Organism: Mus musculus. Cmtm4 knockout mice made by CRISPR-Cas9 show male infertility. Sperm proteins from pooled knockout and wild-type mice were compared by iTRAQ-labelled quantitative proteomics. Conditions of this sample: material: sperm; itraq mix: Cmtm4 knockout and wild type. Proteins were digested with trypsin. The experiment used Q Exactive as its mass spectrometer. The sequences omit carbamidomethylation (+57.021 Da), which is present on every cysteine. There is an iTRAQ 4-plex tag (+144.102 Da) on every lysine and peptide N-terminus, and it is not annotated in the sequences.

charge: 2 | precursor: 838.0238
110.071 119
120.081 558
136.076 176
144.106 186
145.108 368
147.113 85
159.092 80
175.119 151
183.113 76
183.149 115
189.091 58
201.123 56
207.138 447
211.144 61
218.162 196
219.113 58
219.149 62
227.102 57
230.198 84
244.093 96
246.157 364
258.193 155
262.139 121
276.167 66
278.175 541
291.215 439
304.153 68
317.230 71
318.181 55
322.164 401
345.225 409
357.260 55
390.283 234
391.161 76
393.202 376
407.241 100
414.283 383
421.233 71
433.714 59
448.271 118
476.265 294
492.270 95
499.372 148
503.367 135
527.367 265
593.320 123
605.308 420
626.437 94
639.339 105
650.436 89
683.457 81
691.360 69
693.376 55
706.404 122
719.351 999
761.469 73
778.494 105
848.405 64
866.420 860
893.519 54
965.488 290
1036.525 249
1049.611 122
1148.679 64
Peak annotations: {"120.081": "immonium F", "145.108": "tag ion", "230.198": "a1+", "258.193": "b1+", "291.215": "y1+", "357.260": "b2+", "390.283": "y2+", "391.161": "int. DQF", "414.283": "b3+", "499.372": "a4+", "503.367": "y3+", "527.367": "b4+", "626.437": "b5+", "650.436": "y4+", "683.457": "b6+", "761.469": "y5-NH3+", "778.494": "y5+", "893.519": "y6+", "1049.611": "y8+", "1148.679": "y9+"}
Candidate: IVGLVGVDQFLVK [99%]
Modified residues: only the fixed ones; Molecular formula: C74[13C]6H135N17[15N]2O19; Mass error: +0.4 ppm; Cleavages seen: 12 of 12; Protein: Elongation factor 2 (Eef2, P58252); Taxon: Mus musculus; Termini: one end was not made by the enzyme